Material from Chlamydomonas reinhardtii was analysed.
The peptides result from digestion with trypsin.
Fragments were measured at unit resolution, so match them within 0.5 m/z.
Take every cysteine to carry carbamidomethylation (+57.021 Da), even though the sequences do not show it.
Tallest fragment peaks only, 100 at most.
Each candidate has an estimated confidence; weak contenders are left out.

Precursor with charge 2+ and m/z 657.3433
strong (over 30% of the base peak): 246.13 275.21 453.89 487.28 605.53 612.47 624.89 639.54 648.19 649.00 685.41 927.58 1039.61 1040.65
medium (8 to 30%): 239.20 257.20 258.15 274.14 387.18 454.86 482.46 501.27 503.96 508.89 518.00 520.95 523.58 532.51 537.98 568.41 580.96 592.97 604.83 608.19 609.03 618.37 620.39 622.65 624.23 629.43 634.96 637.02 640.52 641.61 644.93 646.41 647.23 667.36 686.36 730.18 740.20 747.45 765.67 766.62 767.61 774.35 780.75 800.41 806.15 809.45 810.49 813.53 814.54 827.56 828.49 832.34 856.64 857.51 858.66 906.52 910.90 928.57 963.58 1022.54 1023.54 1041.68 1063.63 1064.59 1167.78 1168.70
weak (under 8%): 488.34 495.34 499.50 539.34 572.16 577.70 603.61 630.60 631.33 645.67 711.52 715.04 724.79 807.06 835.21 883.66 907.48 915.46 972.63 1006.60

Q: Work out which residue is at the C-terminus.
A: Lysine, written K.

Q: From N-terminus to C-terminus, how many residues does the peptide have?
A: 11 amino acid residues.

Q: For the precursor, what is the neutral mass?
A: Take the m/z, subtract 1.00728, multiply what remains by 2, and you get 1312.672 Da.

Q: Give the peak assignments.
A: 275.21 (y2); 487.28 (y4); 685.41 (y6); 813.53 (y7); 927.58 (y8); 1040.65 (y9); 274.14 (b2); 387.18 (b3); 501.27 (b4); 629.43 (b5); 827.56 (b7); 1039.61 (b9); 667.36 (y6-H2O); 809.45 (b7-H2O); 906.52 (b8-H2O); 246.13 (a2); 257.20 (y2-H2O or b2-NH3); 648.19 (p-H2O++); 488.34 (y4 isotope); 630.60 (b5 isotope); 686.36 (y6 isotope); 814.54 (y7 isotope); 828.49 (b7 isotope); 928.57 (y8 isotope); 1041.68 (y9 isotope)

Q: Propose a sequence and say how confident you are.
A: CILNKPTPDQK (confidence 0.99)

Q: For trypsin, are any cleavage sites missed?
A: Missed sites: 0.

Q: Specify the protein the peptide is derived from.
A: Peptidase M24 domain-containing protein (CHLRE_13g604650v5, A8JAW4), residues 197 to 207.

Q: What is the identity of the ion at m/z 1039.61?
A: The peak at m/z 1039.61 is the ion b9, which here means the first 9 residues (CILNKPTPD), charge 1+.